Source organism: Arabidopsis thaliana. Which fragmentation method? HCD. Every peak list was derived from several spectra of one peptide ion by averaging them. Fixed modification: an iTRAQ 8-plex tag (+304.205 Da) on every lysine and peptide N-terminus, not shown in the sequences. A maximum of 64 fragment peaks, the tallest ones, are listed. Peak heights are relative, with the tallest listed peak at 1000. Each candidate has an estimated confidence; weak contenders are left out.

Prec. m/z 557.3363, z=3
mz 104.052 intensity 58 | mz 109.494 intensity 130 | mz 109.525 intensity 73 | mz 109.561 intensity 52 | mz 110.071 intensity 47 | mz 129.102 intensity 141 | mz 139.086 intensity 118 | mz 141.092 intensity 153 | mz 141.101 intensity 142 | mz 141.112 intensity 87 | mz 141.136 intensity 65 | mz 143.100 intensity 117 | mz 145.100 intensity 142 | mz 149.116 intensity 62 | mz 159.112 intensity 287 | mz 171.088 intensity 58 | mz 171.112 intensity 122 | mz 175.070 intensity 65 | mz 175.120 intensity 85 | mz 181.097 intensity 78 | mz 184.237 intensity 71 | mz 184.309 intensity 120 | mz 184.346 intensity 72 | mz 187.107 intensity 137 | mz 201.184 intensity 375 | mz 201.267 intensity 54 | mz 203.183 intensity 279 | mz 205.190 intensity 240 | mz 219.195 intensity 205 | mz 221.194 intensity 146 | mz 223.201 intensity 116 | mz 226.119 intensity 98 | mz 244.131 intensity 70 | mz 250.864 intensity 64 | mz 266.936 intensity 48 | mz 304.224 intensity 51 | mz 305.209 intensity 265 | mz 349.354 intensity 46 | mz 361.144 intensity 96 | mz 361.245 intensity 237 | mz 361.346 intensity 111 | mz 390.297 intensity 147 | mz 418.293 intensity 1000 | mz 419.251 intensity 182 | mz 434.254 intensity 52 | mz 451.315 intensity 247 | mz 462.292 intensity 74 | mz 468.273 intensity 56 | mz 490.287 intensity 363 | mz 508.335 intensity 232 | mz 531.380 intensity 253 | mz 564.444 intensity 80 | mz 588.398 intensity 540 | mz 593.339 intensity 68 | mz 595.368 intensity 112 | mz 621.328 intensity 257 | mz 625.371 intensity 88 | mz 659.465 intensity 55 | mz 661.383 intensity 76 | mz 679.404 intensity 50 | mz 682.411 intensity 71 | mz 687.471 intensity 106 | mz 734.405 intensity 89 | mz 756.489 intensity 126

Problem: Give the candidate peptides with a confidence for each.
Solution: IIGVSVDSSGK
Assignment confidence: confident, 99%
Also possible: none

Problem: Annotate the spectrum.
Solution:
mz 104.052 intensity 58 ? | mz 109.494 intensity 130 ? | mz 109.525 intensity 73 ? | mz 109.561 intensity 52 ? | mz 110.071 intensity 47 ? | mz 129.102 intensity 141 ? | mz 139.086 intensity 118 ? | mz 141.092 intensity 153 ? | mz 141.101 intensity 142 ? | mz 141.112 intensity 87 ? | mz 141.136 intensity 65 ? | mz 143.100 intensity 117 ? | mz 145.100 intensity 142 ? | mz 149.116 intensity 62 ? | mz 159.112 intensity 287 ? | mz 171.088 intensity 58 ? | mz 171.112 intensity 122 ? | mz 175.070 intensity 65 ? | mz 175.120 intensity 85 ? | mz 181.097 intensity 78 ? | mz 184.237 intensity 71 ? | mz 184.309 intensity 120 ? | mz 184.346 intensity 72 ? | mz 187.107 intensity 137 ? | mz 201.184 intensity 375 ? | mz 201.267 intensity 54 ? | mz 203.183 intensity 279 ? | mz 205.190 intensity 240 ? | mz 219.195 intensity 205 ? | mz 221.194 intensity 146 ? | mz 223.201 intensity 116 ? | mz 226.119 intensity 98 int GVS-H2O | mz 244.131 intensity 70 int GVS | mz 250.864 intensity 64 ? | mz 266.936 intensity 48 ? | mz 304.224 intensity 51 ? | mz 305.209 intensity 265 tag ion | mz 349.354 intensity 46 ? | mz 361.144 intensity 96 ? | mz 361.245 intensity 237 ? | mz 361.346 intensity 111 ? | mz 390.297 intensity 147 a1 | mz 418.293 intensity 1000 b1 | mz 419.251 intensity 182 ? | mz 434.254 intensity 52 ? | mz 451.315 intensity 247 y1 | mz 462.292 intensity 74 ? | mz 468.273 intensity 56 ? | mz 490.287 intensity 363 ? | mz 508.335 intensity 232 y2 | mz 531.380 intensity 253 b2 | mz 564.444 intensity 80 ? | mz 588.398 intensity 540 b3 | mz 593.339 intensity 68 ? | mz 595.368 intensity 112 y3 | mz 621.328 intensity 257 ? | mz 625.371 intensity 88 ? | mz 659.465 intensity 55 a4 | mz 661.383 intensity 76 ? | mz 679.404 intensity 50 ? | mz 682.411 intensity 71 y4 | mz 687.471 intensity 106 b4 | mz 734.405 intensity 89 ? | mz 756.489 intensity 126 b5-H2O

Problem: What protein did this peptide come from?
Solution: Glycine dehydrogenase (decarboxylating) 2, mitochondrial (GLDP2, O80988), residues 374 to 384.